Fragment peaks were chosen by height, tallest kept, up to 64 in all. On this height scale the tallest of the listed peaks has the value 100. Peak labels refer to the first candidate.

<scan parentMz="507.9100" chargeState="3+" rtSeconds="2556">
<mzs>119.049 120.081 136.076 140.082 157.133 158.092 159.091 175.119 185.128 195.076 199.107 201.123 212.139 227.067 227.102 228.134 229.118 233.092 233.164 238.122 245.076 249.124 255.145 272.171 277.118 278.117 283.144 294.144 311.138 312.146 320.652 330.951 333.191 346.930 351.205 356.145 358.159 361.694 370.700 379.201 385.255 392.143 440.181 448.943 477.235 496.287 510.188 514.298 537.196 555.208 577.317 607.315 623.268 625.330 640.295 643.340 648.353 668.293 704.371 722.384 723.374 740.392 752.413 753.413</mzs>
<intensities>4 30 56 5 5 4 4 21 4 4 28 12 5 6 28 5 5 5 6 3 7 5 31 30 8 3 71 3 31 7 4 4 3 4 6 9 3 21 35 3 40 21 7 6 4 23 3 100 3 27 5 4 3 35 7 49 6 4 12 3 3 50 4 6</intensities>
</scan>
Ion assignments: y4 514.298; a2 283.144; imm Y 136.076; y6 740.392; y5 643.340; y3 385.255; y6++ 370.700; y5-H2O 625.330; b2 311.138; y2-NH3 255.145; imm F 120.081; y2 272.171; internal PE 227.102; internal PE-CO 199.107; b4 555.208; y4-H2O 496.287; y6-H2O++ 361.694; internal FED 392.143; y1 175.119; internal DI-CO 201.123; internal PEE 356.145; internal FE 277.118; internal ED 245.076; a5 640.295; b3 440.181; internal ED-H2O 227.067; internal FE-CO 249.124; internal IN 228.134; internal DI 229.118; y1-NH3 158.092; b5 668.293; y6-H2O 722.384; internal EDI 358.159; b4-H2O 537.196
ID: YFEDINPEELPR
Probability correct: 99%
PTMs: none
Molecular formula: C69H100N16O23
Precursor error: -4.3 ppm
Backbone bonds with an ion: 10 of 11
Protein: Lactosylceramide 4-alpha-galactosyltransferase (A4GALT, Q9NPC4)
Residues: 295-306
Order not shown by the fragments: Y1-F2

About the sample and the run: The sample was prepared from Homo sapiens. Enzyme used for proteolysis: trypsin. The fragmentation method was HCD.